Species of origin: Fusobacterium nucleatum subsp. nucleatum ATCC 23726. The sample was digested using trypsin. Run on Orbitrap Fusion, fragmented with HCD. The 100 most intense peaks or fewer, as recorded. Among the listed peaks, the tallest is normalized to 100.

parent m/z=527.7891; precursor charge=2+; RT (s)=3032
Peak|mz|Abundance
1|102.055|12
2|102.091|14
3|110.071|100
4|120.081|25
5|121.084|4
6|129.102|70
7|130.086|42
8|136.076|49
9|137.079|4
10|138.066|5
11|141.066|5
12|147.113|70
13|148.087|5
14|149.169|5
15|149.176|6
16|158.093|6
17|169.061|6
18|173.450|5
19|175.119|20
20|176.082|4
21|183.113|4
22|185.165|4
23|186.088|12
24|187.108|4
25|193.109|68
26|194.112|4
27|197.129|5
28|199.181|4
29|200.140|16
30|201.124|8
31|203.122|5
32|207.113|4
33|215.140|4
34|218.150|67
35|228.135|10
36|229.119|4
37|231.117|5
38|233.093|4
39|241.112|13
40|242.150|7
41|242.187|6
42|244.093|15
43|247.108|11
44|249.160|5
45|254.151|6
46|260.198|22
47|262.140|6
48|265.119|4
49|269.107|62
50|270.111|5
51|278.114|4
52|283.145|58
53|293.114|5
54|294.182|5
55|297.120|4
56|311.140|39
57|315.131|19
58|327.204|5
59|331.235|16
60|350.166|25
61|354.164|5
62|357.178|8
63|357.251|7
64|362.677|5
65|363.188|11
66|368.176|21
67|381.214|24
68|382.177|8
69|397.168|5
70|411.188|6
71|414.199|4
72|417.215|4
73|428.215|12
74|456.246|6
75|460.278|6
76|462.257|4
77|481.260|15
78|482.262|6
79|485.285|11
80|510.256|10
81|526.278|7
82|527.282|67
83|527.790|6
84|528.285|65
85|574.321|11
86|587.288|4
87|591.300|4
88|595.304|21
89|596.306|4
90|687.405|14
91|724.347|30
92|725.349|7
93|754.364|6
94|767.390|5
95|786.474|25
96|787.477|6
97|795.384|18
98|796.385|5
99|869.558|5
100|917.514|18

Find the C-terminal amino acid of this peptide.
It is lysine (K).

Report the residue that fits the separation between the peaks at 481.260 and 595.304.
Gap of 114.044 observed, consistent with residue mass 114.043 for asparagine (N).

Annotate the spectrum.
147.113 = y1, 260.198 = y2, 331.235 = y3, 460.278 = y4, 574.321 = y5, 687.405 = y6, 786.474 = y7, 917.514 = y8, 269.107 = b2, 368.176 = b3, 481.260 = b4, 595.304 = b5, 724.347 = b6, 362.677 = b6++, 795.384 = b7, 129.102 = y1-H2O, 130.086 = y1-NH3, 242.187 = y2-H2O, 350.166 = b3-H2O, 354.164 = b6-NH3++, 241.112 = a2, 767.390 = a7, 527.790 = prec++, 297.120 = NEA-H2O internal, 315.131 = NEA internal, 327.204 = VLN internal, 357.178 = LNE internal, 428.215 = LNEA internal, 456.246 = VLNE internal, 102.055 = imm. E, 110.071 = imm. H, 270.111 = b2 iso1, 482.262 = b4 iso1, 596.306 = b5 iso1, 725.349 = b6 iso1, 787.477 = y7 iso1, 796.385 = b7 iso1

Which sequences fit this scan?
HMVLNEALK - very strong
Likely co-fragmented peptide: ANLYEVTDK [z=2] - 186.088 = b2, 262.140 = y2, 363.188 = y3, 462.257 = y4, 591.300 = y5, 754.364 = y6